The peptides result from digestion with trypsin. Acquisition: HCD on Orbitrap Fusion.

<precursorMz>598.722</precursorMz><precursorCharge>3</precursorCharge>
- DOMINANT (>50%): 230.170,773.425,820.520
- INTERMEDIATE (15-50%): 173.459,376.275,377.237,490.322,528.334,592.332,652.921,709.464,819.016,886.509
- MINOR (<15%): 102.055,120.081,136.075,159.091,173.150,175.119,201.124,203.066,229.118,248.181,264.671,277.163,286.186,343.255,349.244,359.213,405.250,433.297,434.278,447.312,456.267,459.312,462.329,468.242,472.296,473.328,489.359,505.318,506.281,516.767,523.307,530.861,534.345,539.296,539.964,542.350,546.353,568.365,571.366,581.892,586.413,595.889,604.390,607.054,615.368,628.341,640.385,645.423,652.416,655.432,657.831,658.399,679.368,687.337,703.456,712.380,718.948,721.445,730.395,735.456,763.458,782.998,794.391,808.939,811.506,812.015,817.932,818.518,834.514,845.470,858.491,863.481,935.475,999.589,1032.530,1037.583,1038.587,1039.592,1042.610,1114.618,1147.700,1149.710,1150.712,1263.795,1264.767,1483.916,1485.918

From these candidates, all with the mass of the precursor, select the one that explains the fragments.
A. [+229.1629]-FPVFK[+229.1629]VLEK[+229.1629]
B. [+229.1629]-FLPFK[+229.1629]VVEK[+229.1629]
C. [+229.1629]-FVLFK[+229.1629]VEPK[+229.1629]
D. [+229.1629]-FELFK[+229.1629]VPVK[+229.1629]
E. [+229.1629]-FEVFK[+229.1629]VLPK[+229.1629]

Option B.

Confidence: firm, 99%
Fragment assignments: 376.275 -> y1, 505.318 -> y2, 604.390 -> y3, 703.456 -> y4, 530.861 -> y5(2+), 652.921 -> y7(2+), 709.464 -> y8(2+), 377.237 -> b1, 490.322 -> b2, 546.353 -> b5(2+), 595.889 -> b6(2+), 645.423 -> b7(2+), 349.244 -> a1, 462.329 -> a2, 102.055 -> imm(E), 120.081 -> imm(F), 230.170 -> cleaved tag